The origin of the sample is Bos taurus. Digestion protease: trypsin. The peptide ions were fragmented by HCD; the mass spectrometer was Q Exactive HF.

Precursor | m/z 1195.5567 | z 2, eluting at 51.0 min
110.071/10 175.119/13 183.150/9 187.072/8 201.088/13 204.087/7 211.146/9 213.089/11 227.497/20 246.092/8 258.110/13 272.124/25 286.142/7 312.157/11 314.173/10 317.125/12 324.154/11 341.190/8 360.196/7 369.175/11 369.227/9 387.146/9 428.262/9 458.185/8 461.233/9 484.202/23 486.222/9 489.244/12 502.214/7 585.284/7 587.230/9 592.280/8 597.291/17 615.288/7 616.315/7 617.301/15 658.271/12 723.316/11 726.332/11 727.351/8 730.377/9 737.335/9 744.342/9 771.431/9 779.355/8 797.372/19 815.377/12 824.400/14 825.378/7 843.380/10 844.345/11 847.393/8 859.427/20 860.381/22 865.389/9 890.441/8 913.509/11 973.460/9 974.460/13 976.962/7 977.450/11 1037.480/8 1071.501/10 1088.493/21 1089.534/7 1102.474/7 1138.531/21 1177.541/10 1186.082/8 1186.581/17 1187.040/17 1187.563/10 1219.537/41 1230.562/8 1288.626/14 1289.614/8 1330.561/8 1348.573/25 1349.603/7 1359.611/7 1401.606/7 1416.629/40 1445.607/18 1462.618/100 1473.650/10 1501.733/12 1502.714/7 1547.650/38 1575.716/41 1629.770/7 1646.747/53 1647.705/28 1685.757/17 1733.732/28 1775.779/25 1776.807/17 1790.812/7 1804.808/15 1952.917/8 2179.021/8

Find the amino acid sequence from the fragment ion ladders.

Precursor neutral mass is 2389.099 Da (m/z 1195.5567, charge state 2+).

Start at 19.018 (water plus a proton) and follow the y series from the C-terminus:
y1 175.119: +156.101 = R
y3 360.196: +185.077 = a gap consistent with A + N, or G + Q
y4 489.244: +129.048 = E
y5 617.301: +128.057 = Q
y6 730.377: +113.076 = L/I
y7 859.427: +129.050 = E
y8 974.460: +115.033 = D
y9 1088.493: +114.033 = N
y10 1219.537: +131.044 = M
y11 1348.573: +129.036 = E
y12 1462.618: +114.045 = N
y13 1575.716: +113.098 = L/I
y14 1646.747: +71.031 = A
y15 1775.779: +129.032 = E
Subtracting the last y ion from MH+: 614.33 = a gap of unknown composition

b-ion ladder, read starting at the N-terminus, from a single proton (1.007):
b? 502.214: +501.207 = a gap of unknown composition
b? 615.288: +113.074 = L/I
b? 744.342: +129.054 = E
b? 815.377: +71.035 = A
b? 1416.629: +601.252 = a gap of unknown composition

That gives {501.207}LEALNEMNDELQE{185.077}R; these steps do not settle the rest. L = Leu or Ile.

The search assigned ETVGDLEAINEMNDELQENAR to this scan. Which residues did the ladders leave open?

Gap 501.207 -> ETVGD (501.207)
Gap 185.077 -> NA (185.080)
Its calculated mass is 2389.070 Da, and the precursor gives 2389.099.

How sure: 90%
Ions assigned: 1462.618 is y12 | 1646.747 is y14 | 1575.716 is y13 | 1219.537 is y10 | 1416.629 is b13 | 272.124 is int(VGD) | 1348.573 is y11 | 1775.779 is y15 | 484.202 is b5-H2O | 1088.493 is y9 | 859.427 is y7 | 797.372 is b8-H2O | 1445.607 is y12-NH3 | 597.291 is b6-H2O | 1187.040 is parent-NH3++ | 617.301 is y5 | 175.119 is y1 | 201.088 is int(EA) | 974.460 is y8 | 258.110 is int(QE) | 489.244 is y4 | 815.377 is b8 | 369.175 is b4-H2O | 312.157 is b3-H2O | 213.089 is b2-H2O | 726.332 is b7-H2O | 1071.501 is y19-H2O++ | 314.173 is int(LEA) | 730.377 is y6 | 744.342 is b7 | 486.222 is int(DELQ) | 246.092 is int(MN) | 1330.561 is y11-H2O | 779.355 is y13-H2O++ | 502.214 is b5 | 615.288 is b6 | 360.196 is y3 | 286.142 is int(GDL)